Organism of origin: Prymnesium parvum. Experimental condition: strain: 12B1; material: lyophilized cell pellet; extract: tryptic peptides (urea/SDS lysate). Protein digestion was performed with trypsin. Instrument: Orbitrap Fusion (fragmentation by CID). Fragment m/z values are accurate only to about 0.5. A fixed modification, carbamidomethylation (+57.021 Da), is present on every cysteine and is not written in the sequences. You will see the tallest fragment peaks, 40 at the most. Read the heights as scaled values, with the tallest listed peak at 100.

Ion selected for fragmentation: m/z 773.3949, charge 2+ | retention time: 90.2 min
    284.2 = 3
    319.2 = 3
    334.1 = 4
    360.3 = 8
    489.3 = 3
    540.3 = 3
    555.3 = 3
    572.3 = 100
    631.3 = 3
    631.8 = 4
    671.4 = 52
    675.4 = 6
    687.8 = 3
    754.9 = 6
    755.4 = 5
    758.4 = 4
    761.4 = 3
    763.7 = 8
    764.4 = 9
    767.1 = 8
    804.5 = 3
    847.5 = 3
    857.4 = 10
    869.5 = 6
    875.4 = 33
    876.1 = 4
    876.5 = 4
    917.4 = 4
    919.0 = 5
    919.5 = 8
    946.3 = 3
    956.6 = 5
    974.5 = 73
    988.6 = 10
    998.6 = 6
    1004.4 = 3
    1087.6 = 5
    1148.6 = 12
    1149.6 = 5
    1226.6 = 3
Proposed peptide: GITFEEVVVPDANR
Est. probability: 90%
Also possible: none
Modifications: none; Error: -5.3 ppm; Intensity explained: 70%
Marked peaks: 360.3 [y3] | 572.3 [y5] | 671.4 [y6] | 869.5 [y8] | 998.6 [y9] | 875.4 [b8] | 974.5 [b9] | 758.4 [b7-H2O] | 857.4 [b8-H2O] | 956.6 [b9-H2O] | 847.5 [a8] | 764.4 [parent-H2O(2+)]